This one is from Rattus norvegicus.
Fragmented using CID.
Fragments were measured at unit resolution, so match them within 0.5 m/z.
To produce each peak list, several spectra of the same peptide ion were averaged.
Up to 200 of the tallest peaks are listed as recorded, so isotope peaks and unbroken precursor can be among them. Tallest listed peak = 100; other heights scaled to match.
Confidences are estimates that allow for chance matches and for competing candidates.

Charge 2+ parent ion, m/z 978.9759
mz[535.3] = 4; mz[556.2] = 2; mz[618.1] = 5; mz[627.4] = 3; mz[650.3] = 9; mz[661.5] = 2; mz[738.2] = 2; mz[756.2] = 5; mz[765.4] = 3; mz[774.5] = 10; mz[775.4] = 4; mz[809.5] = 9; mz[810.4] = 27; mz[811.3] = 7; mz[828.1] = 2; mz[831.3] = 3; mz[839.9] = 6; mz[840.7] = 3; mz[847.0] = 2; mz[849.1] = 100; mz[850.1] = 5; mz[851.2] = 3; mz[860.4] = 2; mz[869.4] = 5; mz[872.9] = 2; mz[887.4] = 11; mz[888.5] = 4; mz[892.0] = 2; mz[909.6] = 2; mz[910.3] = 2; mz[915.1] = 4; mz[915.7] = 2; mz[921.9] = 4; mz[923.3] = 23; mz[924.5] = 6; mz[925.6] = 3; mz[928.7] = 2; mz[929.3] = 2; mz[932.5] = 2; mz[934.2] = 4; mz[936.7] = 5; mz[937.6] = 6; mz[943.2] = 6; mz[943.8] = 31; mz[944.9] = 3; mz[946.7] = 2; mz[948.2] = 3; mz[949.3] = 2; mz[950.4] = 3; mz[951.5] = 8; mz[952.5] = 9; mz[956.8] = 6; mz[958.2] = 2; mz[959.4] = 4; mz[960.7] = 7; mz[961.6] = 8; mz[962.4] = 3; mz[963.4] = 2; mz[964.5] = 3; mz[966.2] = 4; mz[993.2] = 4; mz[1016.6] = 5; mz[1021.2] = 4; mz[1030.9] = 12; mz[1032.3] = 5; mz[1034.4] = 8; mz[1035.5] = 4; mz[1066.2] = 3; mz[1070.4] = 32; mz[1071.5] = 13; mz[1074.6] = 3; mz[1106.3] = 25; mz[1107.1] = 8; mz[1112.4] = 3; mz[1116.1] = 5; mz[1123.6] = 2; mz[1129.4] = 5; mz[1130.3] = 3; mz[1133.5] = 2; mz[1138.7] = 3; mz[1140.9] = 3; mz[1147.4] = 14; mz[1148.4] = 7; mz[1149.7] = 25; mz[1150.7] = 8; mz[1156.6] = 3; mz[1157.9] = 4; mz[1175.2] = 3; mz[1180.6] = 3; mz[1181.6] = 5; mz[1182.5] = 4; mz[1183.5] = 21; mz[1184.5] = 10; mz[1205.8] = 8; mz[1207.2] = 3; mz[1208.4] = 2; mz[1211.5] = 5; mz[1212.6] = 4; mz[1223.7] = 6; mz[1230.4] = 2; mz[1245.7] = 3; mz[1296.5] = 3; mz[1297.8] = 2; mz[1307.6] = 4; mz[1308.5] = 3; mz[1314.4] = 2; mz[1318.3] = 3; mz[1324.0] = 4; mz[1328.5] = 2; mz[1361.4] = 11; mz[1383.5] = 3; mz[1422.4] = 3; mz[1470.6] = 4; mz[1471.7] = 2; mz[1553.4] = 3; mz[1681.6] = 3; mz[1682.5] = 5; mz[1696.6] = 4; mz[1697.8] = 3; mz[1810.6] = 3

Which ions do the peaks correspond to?
y14^2+ = 849.1; y8 = 1070.4; y6 = 810.4; y7 = 923.3; y9 = 1183.5; b10 = 1147.4; y8 13C = 1071.5; b8 = 887.4; y9 13C = 1184.5; b7 = 774.5; y5 = 650.3; b9 = 1034.4; y6 13C = 811.3; b10 13C = 1148.4; b8-18 = 869.4; b9 13C = 1035.5; b11 = 1307.6; b7 13C = 775.4; y12 = 1470.6; b8 13C = 888.5; y4 = 535.3; b11 13C = 1308.5; b14 = 1681.6; y10 = 1296.5; b5-18 = 556.2; y12 13C = 1471.7

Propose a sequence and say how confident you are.
IFPESSILFLC[Carbamidomethyl]DMQEK
ID confidence: very high

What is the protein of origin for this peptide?
Isochorismatase domain-containing protein 2 (Isoc2, Q5U3Z3), residues 11 to 26.

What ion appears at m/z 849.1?
m/z 849.1 is assigned as y14^2+, that is, the last 14 residues (PESSILFLCDMQEK), charge 2+.